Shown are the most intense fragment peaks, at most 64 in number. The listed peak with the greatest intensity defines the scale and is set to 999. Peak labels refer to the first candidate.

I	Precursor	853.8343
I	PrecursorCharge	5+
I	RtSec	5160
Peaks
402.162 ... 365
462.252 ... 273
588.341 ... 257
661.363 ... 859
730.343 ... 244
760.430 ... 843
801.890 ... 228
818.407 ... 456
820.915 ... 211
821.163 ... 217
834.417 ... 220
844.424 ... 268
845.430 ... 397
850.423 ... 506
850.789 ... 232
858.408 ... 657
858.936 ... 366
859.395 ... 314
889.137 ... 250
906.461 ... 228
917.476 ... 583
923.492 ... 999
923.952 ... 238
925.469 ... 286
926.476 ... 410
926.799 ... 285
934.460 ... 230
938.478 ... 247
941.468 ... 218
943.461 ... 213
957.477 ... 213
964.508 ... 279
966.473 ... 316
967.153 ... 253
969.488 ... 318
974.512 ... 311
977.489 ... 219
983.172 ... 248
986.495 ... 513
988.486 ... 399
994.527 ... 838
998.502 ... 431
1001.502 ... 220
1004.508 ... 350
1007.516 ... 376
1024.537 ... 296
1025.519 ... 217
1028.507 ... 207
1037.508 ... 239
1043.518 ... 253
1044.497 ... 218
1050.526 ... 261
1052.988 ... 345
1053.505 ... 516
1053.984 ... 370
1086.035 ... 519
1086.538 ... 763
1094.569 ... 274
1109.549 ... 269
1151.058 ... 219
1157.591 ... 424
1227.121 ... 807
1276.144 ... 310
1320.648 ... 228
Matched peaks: [(661.363, "y5+"), (760.430, "y6+"), (923.492, "y7+"), (462.252, "y7++"), (994.527, "y8+"), (1157.591, "y9+"), (1320.648, "y10+"), (917.476, "y15++"), (1024.537, "y17++"), (926.476, "y23+++"), (730.343, "b6+"), (858.408, "b7+"), (986.495, "b8+"), (801.890, "b13++"), (923.952, "b15++"), (988.486, "b16++"), (1052.988, "b17++"), (1109.549, "b18++"), (906.461, "y7-NH3+"), (977.489, "y8-NH3+"), (844.424, "y14-H2O++"), (1044.497, "b17-NH3++"), (1151.058, "b19-H2O++"), (850.423, "precursor-NH3^5")]
Possible identities:
#1 FMNSHLQKPYEINLMEELTLKGVTQYYAYVTERQK | 0.90
PTMs: none
Calculated monoisotopic mass: 4264.1337 Da
Matched intensity: 45%
Bonds covered: 16 of 34
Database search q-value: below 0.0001
Source protein: Probable ATP-dependent RNA helicase DDX6 (Ddx6, P54823)
Residues: 287-321
Taxon: Mus musculus
Measured neutral mass: 4264.135 Da

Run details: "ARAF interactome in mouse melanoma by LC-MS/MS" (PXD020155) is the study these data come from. The sample material stems from Mus musculus. Conditions of this sample: strain: NRAS-mutated mouse melanoma cells; material: cultured melanoma cells; medium: HAM F-12 with 10% fetal bovine serum; extract: anti-ARAF immunoprecipitation, on-bead tryptic digest. The proteins underwent trypsin digestion. For these measurements the instrument was Q Exactive HF-X and fragmentation was done by HCD.